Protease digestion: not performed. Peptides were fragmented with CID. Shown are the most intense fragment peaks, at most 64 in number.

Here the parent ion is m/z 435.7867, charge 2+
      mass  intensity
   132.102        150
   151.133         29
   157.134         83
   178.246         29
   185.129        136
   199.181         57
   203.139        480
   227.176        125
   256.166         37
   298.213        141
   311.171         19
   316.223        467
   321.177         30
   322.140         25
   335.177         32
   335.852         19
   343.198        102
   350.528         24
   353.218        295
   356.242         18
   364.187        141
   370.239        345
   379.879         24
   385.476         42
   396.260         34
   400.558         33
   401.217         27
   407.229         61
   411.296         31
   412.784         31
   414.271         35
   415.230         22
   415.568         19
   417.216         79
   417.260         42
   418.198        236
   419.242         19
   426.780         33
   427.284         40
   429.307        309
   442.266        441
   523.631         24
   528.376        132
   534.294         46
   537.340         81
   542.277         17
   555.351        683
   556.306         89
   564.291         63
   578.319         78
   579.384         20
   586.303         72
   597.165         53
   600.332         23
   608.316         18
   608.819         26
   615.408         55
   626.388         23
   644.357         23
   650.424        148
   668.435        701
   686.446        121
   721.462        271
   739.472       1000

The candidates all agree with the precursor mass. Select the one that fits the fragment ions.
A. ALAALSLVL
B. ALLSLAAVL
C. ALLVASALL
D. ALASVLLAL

Candidate D, ALASVLLAL.

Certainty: 99%
Labelled peaks: b8 (739.472), b7 (668.435), b6 (555.351), y2 (203.139), y3 (316.223), b5 (442.266), y4 (429.307), b8-H2O (721.462), y1 (132.102), b7-H2O (650.424), y3-H2O (298.213), b2 (185.129), y5 (528.376), int(LL) (227.176), y7 (686.446), b4 (343.198), a2 (157.134), b6-H2O (537.340), int(LL-CO) (199.181), y6 (615.408), b3 (256.166), a5 (414.271), parent-H2O++ (426.780), y4-H2O (411.296)